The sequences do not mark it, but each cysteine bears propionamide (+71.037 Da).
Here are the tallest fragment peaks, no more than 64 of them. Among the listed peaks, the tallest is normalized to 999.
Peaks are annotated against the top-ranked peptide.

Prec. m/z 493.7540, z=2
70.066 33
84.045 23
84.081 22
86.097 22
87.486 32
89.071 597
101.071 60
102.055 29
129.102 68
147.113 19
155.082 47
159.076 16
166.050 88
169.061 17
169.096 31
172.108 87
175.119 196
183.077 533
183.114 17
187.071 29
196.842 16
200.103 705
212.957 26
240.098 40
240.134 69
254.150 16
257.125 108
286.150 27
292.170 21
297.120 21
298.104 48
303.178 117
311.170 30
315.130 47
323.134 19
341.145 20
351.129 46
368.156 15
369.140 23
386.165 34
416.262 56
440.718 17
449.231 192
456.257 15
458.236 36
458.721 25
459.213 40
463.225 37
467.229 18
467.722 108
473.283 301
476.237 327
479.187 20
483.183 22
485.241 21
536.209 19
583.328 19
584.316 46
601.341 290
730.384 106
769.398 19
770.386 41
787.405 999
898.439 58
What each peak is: 84.045: Imm-E-H2O, 86.097: Imm-L/I, 101.071: Imm-Q, 102.055: Imm-E, 159.076: int(GE-CO), 169.061: int(GE-H2O), 172.108: a2+, 175.119: y1+, 183.077: b2-NH3+, 187.071: int(GE), 200.103: b2+, 240.098: b3-NH3+, 257.125: b3+, 286.150: y2-NH3+, 297.120: int(QGE-H2O), 303.178: y2+, 315.130: int(QGE), 368.156: b4-H2O+, 369.140: b4-NH3+, 386.165: b4+, 416.262: y3+, 449.231: y8-H2O++, 456.257: y4-NH3+, 458.236: y8++, 473.283: y4+, 485.241: prec-NH3++, 584.316: y5-NH3+, 601.341: y5+, 730.384: y6+, 769.398: y7-H2O+, 770.386: y7-NH3+, 787.405: y7+, 898.439: y8-NH3+
Best hit: AQGEQGLQR (0.99)
Chemical formula: C39H67N15O15 | Monoisotopic mass: 985.4941 Da | Mass error: -0.7 ppm | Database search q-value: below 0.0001 | Protein match: Cysteine sulfinic acid decarboxylase (CSAD, A0AAA9T8U5) | Precursor neutral mass: 985.493 Da | Stretches of unproven order: none

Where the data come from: The sample is from Bos taurus. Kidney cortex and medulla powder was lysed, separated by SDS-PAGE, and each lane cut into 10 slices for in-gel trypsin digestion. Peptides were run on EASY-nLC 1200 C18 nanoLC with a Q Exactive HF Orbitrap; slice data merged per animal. The sample: strain: German Holstein; material: kidney cortex and medulla; medium: total mixed ration, 15% crude protein. Protein cleavage by trypsin. MS instrument: Q Exactive HF.